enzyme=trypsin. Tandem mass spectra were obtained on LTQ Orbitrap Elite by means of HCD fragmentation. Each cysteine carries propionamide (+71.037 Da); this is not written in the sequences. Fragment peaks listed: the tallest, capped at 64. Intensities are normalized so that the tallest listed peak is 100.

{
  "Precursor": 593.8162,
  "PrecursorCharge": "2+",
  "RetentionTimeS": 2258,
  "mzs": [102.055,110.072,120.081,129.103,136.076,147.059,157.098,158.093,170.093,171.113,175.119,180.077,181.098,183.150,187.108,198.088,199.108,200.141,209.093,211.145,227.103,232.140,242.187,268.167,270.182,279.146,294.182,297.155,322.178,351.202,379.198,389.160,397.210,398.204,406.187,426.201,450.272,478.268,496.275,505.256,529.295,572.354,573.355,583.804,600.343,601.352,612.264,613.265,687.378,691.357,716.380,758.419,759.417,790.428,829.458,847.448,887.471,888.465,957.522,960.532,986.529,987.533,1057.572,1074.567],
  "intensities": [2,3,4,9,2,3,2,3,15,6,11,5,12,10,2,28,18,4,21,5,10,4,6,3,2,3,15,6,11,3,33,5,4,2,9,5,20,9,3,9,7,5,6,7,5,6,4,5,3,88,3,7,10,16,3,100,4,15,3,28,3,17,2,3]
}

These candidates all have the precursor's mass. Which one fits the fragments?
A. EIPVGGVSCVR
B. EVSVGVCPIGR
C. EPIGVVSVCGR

EPIGVVSVCGR, listed as C. Number of matched b and y ions: 6 for A, 4 for B and 13 for C.

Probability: 99%
Matched peaks:
- y1, 175.119
- y2, 232.140
- y3, 406.187
- y4, 505.256
- y6, 691.357
- y7, 790.428
- y8, 847.448
- y9, 960.532
- y10, 1057.572
- y10^2, 529.295
- b2, 227.103
- b4, 397.210
- b5, 496.275
- y1-NH3, 158.093
- y3-NH3, 389.160
- b2-H2O, 209.093
- b3-H2O, 322.178
- b4-H2O, 379.198
- b5-H2O, 478.268
- a1, 102.055
- a2, 199.108
- int GV-CO, 129.103
- int GV, 157.098
- int IG, 171.113
- int PI-CO, 183.150
- int VS, 187.108
- int PI, 211.145
- int PIG, 268.167
- int IGV, 270.182